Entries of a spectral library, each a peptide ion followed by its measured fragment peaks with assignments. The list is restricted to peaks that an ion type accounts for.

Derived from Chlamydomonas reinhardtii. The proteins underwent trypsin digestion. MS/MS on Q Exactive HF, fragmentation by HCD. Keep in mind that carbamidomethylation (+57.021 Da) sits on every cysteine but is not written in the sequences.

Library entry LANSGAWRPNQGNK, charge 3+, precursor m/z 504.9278
{157.134, 10000} a2
{129.102, 6734} y1-18
{185.129, 4406} b2
{664.825, 3817} y12^2
{700.345, 3390} b7
{147.113, 2765} y1
{607.802, 2367} y11^2
{261.157, 2361} y2
{564.288, 2224} y10^2
{657.331, 2118} y6
{130.086, 1873} y1-17
{202.081, 1704} internal NS
{159.092, 1524} W immonium
{691.830, 1358} y13-17^2
{186.087, 1239} internal AN
{318.175, 1224} y3
{158.092, 1175} internal AN-28
{656.314, 1152} y12-17^2
{174.087, 1119} internal NS-28
{999.505, 1051} y8
Probability: 0.99